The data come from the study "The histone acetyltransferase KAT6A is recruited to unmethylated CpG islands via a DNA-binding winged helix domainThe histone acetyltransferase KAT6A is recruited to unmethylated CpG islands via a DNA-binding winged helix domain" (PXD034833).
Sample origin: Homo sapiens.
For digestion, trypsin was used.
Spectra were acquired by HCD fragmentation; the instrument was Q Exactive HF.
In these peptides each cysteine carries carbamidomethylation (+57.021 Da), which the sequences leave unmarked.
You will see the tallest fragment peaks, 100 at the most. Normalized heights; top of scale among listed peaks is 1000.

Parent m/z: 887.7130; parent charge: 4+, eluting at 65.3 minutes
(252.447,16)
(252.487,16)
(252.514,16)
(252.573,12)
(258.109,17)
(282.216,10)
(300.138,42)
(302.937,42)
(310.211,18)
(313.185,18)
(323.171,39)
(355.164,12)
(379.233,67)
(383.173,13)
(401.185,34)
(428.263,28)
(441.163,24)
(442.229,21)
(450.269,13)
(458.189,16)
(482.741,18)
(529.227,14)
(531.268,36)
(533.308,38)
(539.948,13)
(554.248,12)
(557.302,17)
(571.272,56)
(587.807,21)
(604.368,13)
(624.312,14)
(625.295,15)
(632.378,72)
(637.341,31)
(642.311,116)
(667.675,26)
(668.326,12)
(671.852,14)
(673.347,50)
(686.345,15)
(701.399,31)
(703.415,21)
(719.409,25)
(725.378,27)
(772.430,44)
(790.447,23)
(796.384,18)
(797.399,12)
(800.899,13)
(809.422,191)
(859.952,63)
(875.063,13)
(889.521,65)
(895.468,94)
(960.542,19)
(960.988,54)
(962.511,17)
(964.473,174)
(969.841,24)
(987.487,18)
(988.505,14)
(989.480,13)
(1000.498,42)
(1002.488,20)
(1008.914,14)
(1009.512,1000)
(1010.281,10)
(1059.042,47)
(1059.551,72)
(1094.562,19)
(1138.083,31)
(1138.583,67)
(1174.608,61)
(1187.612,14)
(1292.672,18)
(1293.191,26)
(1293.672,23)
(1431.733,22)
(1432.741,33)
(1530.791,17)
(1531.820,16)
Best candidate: LAQEEAPGPAPLVSAVPMATPAPAARAPAEEEVGPR
Certainty: 0.99
Chemical formula: C155H251N43O50S; Theoretical neutral mass: 3546.8141 Da; Mass error: +2.5 ppm; Bond coverage: 19 of 35; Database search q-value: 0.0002; Protein match: Calmodulin-regulated spectrin-associated protein 3 (CAMSAP3, Q9P1Y5); Residues: 938-973; Species: Homo sapiens; Precursor neutral mass: 3546.823 Da; Order not fixed by the main ion series: L1-Q3, P7-G8, P9-A10, P11-L12, P21-A22, P23-E30, V33-R36
What each peak is: 258.109 int(QE); 300.138 int(PMA); 310.211 int(PLV); 313.185 b3+; 323.171 int(APGP); 355.164 int(EAPG); 379.233 int(PAPL); 401.185 int(PMAT); 428.263 y4+; 442.229 b4+; 458.189 int(AQEE); 533.308 int(PGPAPL); 539.948 y16+++; 554.248 b5-NH3+; 557.302 y5+; 571.272 b5+; 642.311 b6+; 668.326 y6-H2O+; 673.347 y20+++; 686.345 y6+; 725.378 y14++; 796.384 b8+; 800.899 y16-NH3++; 809.422 y16++; 859.952 y17++; 895.468 y18++; 960.988 y19++; 964.473 b10+; 1000.498 y20-H2O++; 1009.512 y20++; 1059.042 y21++; 1059.551 y21++ isotope; 1094.562 y22++; 1138.083 y23++; 1138.583 y23++ isotope; 1174.608 b12+; 1187.612 y24++; 1292.672 y26++; 1431.733 b15+; 1432.741 y14-NH3+; 1530.791 b16+